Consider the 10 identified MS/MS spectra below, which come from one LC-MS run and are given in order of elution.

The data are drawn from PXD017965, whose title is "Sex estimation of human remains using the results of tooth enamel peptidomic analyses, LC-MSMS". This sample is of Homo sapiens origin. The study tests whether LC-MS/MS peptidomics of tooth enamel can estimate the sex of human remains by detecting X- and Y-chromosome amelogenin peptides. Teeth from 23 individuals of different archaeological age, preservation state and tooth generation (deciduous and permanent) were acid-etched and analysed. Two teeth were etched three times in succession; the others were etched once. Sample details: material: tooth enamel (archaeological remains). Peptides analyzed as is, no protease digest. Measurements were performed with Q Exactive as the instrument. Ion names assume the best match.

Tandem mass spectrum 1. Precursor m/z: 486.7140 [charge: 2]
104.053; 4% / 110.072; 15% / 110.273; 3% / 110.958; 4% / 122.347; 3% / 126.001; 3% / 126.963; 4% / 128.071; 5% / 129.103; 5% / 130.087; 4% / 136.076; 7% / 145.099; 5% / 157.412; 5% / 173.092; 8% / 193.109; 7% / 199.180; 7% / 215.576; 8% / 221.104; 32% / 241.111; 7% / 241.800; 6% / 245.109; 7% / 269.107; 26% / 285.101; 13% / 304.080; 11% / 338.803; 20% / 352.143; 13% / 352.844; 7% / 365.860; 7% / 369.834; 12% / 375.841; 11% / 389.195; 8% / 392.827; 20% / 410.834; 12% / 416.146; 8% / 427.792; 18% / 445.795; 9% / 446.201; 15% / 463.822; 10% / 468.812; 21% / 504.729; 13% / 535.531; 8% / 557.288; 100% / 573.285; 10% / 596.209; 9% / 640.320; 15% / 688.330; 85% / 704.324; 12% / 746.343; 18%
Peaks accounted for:
173.092,y2
557.288,y5
688.330,y6
285.101,b2
416.146,b3
221.104,b2-CH4SO
352.143,b3-CH4SO
104.053,imm M
110.072,imm H
Rank 1: M(+15.99)HMPRMPG
Chance of being right: 85%

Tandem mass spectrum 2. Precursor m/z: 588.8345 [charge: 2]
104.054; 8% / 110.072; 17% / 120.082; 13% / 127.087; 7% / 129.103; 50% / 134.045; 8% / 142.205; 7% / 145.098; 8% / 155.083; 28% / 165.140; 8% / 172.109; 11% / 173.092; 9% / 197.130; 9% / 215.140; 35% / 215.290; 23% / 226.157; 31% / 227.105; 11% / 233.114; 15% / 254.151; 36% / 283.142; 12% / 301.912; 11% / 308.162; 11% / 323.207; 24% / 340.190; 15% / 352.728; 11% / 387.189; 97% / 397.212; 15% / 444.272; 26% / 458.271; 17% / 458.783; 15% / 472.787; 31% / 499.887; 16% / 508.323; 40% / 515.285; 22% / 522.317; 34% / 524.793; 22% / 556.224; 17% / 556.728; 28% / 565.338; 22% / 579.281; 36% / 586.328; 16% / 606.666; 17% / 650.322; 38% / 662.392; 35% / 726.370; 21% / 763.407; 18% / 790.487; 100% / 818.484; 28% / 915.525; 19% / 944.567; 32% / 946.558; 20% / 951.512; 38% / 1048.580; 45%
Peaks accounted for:
134.045,y1
233.114,y2
387.189,y4
726.370,y7
951.512,y9
1048.580,y10
524.793,y10^2
226.157,b2
323.207,b3
790.487,b7
444.272,b8^2
944.567,b9
472.787,b9^2
522.317,b10^2
127.087,int PG-CO
155.083,int PG
227.105,int PE
254.151,int PGV
340.190,int PEL
397.212,int ELPG
565.338,int PKPEL
662.392,int PPKPEL
Rank 1: KPPKPELPGVD
Chance of being right: 99%

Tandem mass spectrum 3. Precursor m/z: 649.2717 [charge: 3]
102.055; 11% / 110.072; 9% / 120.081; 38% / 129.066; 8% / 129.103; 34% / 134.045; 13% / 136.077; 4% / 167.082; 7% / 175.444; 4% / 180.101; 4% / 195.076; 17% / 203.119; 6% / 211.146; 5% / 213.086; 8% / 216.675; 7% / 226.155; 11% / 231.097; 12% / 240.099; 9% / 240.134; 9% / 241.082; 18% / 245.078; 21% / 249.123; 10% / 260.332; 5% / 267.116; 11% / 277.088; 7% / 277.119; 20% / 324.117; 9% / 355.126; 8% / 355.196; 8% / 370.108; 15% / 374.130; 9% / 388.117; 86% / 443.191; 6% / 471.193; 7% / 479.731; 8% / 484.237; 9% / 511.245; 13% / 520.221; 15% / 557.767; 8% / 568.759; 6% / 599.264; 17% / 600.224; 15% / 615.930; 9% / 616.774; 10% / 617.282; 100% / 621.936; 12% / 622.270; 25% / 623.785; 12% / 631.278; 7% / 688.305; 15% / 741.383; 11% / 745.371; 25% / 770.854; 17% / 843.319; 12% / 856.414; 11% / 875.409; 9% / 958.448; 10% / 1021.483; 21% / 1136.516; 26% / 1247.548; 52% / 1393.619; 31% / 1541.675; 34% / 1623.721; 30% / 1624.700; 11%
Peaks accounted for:
134.045,y1
520.221,y4
617.282,y5
745.371,y6
1021.483,y8
511.245,y8^2
1136.516,y9
568.759,y9^2
1393.619,y11
770.854,y12^2
245.078,y2-H2O
599.264,y5-H2O
856.414,y7-H2O
1247.548,y10-NH3
623.785,y10-H2O^2
688.305,y11-H2O^2
1623.721,y13-CH4SO
241.082,b2-H2O
388.117,b3-H2O
102.055,a1
231.097,a2
226.155,int KP
249.123,int FE-CO
277.088,int EM(+15.99)
277.119,int FE
355.196,int EKP
484.237,int PKEE
120.081,imm F
Rank 1: EEM(+15.99)FEQDFEKPKEED
Chance of being right: 99%

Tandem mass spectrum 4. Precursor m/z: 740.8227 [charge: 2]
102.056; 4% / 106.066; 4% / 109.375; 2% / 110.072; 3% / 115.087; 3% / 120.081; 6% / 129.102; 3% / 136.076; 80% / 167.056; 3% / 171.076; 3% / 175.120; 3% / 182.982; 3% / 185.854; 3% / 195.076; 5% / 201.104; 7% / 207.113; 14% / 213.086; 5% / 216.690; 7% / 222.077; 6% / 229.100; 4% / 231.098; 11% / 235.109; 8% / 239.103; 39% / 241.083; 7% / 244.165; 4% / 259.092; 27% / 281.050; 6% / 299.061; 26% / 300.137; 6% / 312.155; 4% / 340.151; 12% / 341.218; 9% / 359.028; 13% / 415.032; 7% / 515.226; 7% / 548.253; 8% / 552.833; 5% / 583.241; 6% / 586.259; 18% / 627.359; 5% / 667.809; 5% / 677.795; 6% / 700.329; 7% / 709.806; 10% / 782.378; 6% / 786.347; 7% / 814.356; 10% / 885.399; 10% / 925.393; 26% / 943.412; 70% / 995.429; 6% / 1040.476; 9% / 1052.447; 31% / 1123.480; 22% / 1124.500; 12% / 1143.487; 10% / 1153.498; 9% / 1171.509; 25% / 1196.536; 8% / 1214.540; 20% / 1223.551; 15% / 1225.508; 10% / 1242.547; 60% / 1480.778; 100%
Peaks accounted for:
239.103,y2
995.429,y9
1052.447,y10
1123.480,y11
259.092,b2
943.412,b9
1040.476,b10
1171.509,b11
586.259,b11^2
1242.547,b12
241.083,b2-H2O
340.151,b3-H2O
925.393,b9-H2O
1153.498,b11-H2O
1225.508,b12-NH3
102.056,a1
231.098,a2
201.104,int PM-CO
207.113,int AY-CO
213.086,int DP
229.100,int PM
235.109,int AY
300.137,int PMA
136.076,imm Y
Rank 1: EEVAGGREDPMAYG
Chance of being right: 99%

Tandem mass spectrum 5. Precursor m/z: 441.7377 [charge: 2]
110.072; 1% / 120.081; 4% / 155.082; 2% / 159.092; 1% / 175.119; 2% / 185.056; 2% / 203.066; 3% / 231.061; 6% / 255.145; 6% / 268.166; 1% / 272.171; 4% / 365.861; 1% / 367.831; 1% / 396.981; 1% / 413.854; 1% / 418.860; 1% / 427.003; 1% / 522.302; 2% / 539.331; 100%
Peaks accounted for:
175.119,y1
272.171,y2
539.331,y5
231.061,b2
255.145,y2-NH3
522.302,y5-NH3
203.066,a2
155.082,int PG
268.166,int IPG
Rank 1: DDIPGLPR
Chance of being right: 95%

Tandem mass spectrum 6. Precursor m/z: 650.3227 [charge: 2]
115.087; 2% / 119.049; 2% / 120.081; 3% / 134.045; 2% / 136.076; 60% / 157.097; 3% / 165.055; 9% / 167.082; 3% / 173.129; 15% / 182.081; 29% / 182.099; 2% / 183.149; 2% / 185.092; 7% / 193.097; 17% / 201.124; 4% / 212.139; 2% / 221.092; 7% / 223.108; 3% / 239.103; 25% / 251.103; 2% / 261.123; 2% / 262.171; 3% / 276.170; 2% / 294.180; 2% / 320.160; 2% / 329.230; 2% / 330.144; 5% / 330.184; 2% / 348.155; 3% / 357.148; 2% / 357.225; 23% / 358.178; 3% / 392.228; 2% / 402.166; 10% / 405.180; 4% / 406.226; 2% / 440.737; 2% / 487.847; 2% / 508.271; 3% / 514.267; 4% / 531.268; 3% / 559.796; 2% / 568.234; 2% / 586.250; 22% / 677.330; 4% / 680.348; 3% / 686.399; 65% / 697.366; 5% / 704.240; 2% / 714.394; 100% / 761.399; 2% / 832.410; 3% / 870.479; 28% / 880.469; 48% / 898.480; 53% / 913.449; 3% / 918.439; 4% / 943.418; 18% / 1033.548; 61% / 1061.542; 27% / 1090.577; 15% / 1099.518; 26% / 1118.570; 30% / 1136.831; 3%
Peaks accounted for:
182.081,y1
239.103,y2
402.166,y3
586.250,y5
943.418,y8
1099.518,y9
201.124,b2
357.225,b3
276.170,b5^2
714.394,b6
406.226,b7^2
898.480,b8
1061.542,b9
531.268,b9^2
1118.570,b10
221.092,y2-H2O
568.234,y5-H2O
697.366,b6-NH3
880.469,b8-H2O
440.737,b8-H2O^2
173.129,a2
329.230,a3
686.399,a6
870.479,a8
1033.548,a9
157.097,int PS-CO
167.082,int PS-H2O
185.092,int PS
223.108,int SY-CO
251.103,int SY
261.123,int PY
330.144,int YPS-H2O
348.155,int YPS
358.178,int PPY
405.180,int PSYG
136.076,imm Y
Rank 1: SIRPPYPSYGY
Chance of being right: 99%

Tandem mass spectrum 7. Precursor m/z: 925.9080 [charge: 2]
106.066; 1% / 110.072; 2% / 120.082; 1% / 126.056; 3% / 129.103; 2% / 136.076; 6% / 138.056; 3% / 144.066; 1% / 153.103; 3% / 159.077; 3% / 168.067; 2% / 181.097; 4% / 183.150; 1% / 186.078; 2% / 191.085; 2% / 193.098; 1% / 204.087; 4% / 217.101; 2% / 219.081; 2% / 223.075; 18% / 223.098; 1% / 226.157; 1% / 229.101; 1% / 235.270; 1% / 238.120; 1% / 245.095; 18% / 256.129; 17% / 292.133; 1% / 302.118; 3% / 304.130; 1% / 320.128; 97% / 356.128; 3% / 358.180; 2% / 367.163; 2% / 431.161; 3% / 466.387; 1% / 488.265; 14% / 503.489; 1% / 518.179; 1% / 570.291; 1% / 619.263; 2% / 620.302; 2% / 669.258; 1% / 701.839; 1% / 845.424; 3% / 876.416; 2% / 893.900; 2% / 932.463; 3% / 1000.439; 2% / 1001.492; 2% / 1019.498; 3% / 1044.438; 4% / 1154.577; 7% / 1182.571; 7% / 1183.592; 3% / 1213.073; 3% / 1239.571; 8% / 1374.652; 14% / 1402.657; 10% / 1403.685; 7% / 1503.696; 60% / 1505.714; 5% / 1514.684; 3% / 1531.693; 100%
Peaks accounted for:
223.075,y2
320.128,y3
669.258,y6
219.081,b2
488.265,b4
845.424,b7
932.463,b8
1019.498,b9
1182.571,b10
1239.571,b11
620.302,b11^2
1402.657,b12
701.839,b12^2
1531.693,b13
159.077,y2-CH4SO
256.129,y3-CH4SO
302.118,y3-H2O
431.161,y4-H2O
1001.492,b9-H2O
1514.684,b13-NH3
191.085,a2
1374.652,a12
1503.696,a13
217.101,int PM(+15.99)-CO
245.095,int PM(+15.99)
136.076,imm Y
Rank 1: SMIRPPYSSYGYEPM(+15.99)G
Chance of being right: 99%

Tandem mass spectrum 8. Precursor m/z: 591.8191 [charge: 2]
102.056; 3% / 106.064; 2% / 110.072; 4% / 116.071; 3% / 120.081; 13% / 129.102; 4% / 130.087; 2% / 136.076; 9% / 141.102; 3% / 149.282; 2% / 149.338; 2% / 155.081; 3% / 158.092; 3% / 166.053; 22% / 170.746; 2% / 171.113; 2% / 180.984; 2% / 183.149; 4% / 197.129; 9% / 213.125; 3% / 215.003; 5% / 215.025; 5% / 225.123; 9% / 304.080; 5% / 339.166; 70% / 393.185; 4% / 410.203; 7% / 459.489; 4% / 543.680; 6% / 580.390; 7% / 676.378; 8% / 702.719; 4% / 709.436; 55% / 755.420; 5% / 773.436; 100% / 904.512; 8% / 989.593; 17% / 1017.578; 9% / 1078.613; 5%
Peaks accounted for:
166.053,y1
676.378,y6
773.436,y7
225.123,b2
339.166,b3
410.203,b4
904.512,b9
1017.578,b10
102.056,y1-CH4SO
709.436,y7-CH4SO
197.129,a2
989.593,a10
171.113,int LG
Rank 1: (-17.03)-QLNAPARLGIM(+15.99)
Chance of being right: 99%

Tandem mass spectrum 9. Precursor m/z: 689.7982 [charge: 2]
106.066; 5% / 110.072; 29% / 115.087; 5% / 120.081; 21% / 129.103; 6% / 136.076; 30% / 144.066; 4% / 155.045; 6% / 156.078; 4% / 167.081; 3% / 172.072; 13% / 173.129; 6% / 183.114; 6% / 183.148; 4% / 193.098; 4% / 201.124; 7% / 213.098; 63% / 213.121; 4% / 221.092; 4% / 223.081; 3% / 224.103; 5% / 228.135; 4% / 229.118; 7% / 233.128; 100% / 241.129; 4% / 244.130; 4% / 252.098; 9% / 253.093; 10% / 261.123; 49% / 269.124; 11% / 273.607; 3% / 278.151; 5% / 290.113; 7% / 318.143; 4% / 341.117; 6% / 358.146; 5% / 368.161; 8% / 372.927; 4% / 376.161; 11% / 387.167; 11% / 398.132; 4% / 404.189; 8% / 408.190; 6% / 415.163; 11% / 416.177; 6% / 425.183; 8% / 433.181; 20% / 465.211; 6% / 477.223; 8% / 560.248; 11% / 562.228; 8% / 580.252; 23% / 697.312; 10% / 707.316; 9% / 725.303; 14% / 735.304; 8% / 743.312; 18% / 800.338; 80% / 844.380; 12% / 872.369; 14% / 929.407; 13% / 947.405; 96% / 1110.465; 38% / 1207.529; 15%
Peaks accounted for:
213.098,y2
376.161,y3
433.181,y4
580.252,y5
743.312,y6
800.338,y7
947.405,y8
1110.465,y9
1207.529,y10
172.072,b2
269.124,b3
155.045,b2-NH3
252.098,b3-NH3
415.163,b4-NH3
562.228,b5-NH3
241.129,a3
193.098,int GY-CO
221.092,int GY
233.128,int PY-CO
261.123,int PY
368.161,int YFG
408.190,int PYF
425.183,int GYFG
465.211,int PYFG
110.072,imm H
120.081,imm F
136.076,imm Y
Rank 1: GNPYFGYFGYHG
Chance of being right: 99%

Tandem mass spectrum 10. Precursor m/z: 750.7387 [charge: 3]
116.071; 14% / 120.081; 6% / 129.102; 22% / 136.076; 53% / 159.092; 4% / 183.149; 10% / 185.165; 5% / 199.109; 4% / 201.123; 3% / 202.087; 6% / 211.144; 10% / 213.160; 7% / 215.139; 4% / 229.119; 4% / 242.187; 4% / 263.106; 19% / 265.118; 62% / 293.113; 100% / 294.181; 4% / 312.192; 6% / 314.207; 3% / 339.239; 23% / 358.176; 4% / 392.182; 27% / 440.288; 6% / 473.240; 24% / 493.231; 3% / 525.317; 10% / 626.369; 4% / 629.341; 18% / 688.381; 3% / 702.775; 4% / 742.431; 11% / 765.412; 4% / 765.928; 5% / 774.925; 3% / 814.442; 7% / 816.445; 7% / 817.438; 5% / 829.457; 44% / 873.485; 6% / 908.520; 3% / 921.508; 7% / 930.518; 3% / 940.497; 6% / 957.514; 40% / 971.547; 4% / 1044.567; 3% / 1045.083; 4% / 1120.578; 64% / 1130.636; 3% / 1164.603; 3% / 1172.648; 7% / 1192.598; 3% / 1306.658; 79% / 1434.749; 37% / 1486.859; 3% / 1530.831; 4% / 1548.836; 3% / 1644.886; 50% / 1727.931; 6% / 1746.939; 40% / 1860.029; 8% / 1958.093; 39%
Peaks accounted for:
116.071,y1
473.240,y4
629.341,y5
742.431,y6
829.457,y7
957.514,y8
1120.578,y9
1306.658,y10
1434.749,y11
1644.886,y13
1958.093,y16
293.113,b2
392.182,b3
816.445,b7
358.176,y3-H2O
940.497,y8-NH3
765.412,y12-H2O^2
814.442,y13-NH3^2
1727.931,y14-H2O
921.508,y15-NH3^2
265.118,a2
183.149,int PL-CO
185.165,int VL-CO
199.109,int TP
201.123,int SI
211.144,int PL
213.160,int VL
215.139,int LT
229.119,int EV
242.187,int LK
294.181,int LTP-H2O
312.192,int LTP
314.207,int VLT
339.239,int PLK
440.288,int TPLK
525.317,int PLKW
688.381,int PLKWY
136.076,imm Y
159.092,imm W
Rank 1: YEVLTPLKWYQSIRPPYP
Chance of being right: 99%